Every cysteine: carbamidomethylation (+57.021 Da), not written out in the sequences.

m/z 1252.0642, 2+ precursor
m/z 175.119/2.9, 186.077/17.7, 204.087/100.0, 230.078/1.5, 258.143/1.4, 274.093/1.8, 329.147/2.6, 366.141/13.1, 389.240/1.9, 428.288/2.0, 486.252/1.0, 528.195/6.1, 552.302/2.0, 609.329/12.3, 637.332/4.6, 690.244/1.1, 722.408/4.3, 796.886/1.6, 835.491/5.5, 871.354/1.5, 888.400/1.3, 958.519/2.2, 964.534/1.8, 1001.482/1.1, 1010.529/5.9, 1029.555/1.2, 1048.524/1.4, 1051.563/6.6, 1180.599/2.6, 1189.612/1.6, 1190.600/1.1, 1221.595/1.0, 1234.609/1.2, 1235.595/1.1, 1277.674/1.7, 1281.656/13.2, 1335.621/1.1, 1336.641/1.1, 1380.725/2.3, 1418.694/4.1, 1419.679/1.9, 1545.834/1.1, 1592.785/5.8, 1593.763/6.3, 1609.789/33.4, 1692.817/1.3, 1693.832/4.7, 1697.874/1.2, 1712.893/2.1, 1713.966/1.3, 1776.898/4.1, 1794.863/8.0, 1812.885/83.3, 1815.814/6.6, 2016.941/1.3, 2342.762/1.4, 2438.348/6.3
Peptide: DN[Glycan:HexNAc2Hex3]VTESELLGYLEK picked at isotope +1
Posterior probability: 90%
Formula: C104H168N18O52 | Explained intensity: 77% | Protein match: Prosaposin (psap, E7FCT1) | Residues: 77-90 | Species: Danio rerio | Stretches of unproven order: D1-N2, L12-K14
Peak assignments: 389.240 y3; 552.302 y4; 609.329 y5; 722.408 y6; 835.491 y7; 964.534 y8; 1051.563 y9; 1180.599 y10; 1281.656 y11; 1380.725 y12; 230.078 b2; 329.147 b3; 888.400 b8; 1001.482 b9; 258.143 y2-H2O; 871.354 b8-NH3; 186.077 oxonium HexNAc-H2O; 204.087 oxonium HexNAc; 366.141 oxonium HexHexNAc; 528.195 oxonium Hex2HexNAc; 1609.789 Y0; 1812.885 Y1

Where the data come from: Derived from Danio rerio. Homogenized mandible tissue protein (200 µg) digested by FASP with LysC and trypsin, C18 desalted; nanoUPLC 180 min reversed-phase gradient on Q Exactive HF, positive ESI, Top15 data-dependent HCD. Experimental condition: material: regenerating mandible tissue. Digestion: trypsin. MS instrument: Q Exactive HF. The peak lists were processed by MaxQuant, which moves fragments of known charge to their 1+ m/z.